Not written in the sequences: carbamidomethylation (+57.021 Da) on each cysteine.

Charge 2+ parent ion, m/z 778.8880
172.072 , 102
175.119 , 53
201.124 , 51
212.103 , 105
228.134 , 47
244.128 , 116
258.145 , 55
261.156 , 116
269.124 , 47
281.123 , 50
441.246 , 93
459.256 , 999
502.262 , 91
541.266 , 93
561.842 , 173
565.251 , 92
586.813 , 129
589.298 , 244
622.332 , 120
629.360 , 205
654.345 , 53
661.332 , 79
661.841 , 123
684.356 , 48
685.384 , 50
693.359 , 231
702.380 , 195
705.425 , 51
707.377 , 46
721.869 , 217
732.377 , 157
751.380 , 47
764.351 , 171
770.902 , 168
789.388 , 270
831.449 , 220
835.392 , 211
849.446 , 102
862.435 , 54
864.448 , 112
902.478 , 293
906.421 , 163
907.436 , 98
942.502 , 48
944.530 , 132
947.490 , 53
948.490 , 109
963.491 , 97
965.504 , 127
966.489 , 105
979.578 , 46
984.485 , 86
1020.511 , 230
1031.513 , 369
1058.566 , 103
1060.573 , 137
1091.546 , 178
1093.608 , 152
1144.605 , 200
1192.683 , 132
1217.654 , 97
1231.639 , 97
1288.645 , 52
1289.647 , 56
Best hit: [+43.0058]-AGPGSLELCGLPSQK
Posterior probability: 99%
Not ruled out: -
Theoretical neutral mass: 1555.7664 Da | Error: -3.2 ppm | Share of listed intensity explained: 39% | Backbone bonds with an ion: 10 of 14 | From protein: Ribosomal RNA processing protein 1 homolog B (RRP1B, Q14684) | Position in protein: 575-589 | Stretches of unproven order: G10-L11, P12-K15
Fragment annotation: 459.256 [y4] | 1031.513 [y9] | 902.478 [y8] | 789.388 [y7] | 693.359 [y13++] | 721.869 [y14++] | 629.360 [y6] | 1144.605 [y10] | 212.103 [internal GPG] | 172.072 [b2] | 1231.639 [y11] | 441.246 [y4-H2O] | 1289.647 [y12 M+1] | 258.145 [y2-NH3] | 1288.645 [y12] | 684.356 [y13-H2O++] | 269.124 [b3]

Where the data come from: Sample: Homo sapiens. Experimental condition: strain: NB4; material: cells; medium: RPMI-1640; method: label-free nanoLC-MS/MS, Q Exactive, Top10 HCD. Proteolysis: trypsin. Tandem mass spectra were obtained by HCD.